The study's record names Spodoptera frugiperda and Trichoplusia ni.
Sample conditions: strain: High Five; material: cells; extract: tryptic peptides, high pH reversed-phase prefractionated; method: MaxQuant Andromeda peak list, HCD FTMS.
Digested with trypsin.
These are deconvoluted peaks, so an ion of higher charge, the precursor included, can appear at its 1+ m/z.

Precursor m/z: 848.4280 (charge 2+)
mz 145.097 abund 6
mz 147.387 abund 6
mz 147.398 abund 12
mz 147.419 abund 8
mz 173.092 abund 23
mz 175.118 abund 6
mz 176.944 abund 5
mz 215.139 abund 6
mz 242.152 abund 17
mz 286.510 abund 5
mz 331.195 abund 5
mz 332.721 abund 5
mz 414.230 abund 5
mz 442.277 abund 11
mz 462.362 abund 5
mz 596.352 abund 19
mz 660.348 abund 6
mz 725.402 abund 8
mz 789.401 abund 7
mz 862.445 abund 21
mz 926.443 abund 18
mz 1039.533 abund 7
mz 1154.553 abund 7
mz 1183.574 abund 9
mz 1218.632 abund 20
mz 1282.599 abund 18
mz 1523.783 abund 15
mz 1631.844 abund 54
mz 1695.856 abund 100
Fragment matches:
175.118: y1 +R
442.277: y4 +PGL
660.348: y6 +M(ox)A
789.401: y7 +E
926.443: y8 +H
1039.533: y9 +L
1154.553: y10 +D
1282.599: y11 +Q
1523.783: y13 +LQ
173.092: b2 +TA
414.230: b4 +LQ
596.352: y6-CH4SO
145.097: a2
Assignment: TALQQDLHEM(ox)APGLR (99%)
Elemental formula: C71H118N22O24S; Calculated mass: 1694.8410 Da; Share of listed intensity explained: 34%; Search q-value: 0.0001; Measured neutral mass: 1694.841 Da; Residues the ladder does not order: T1-A2, L3-Q4, M10-A11, P12-L14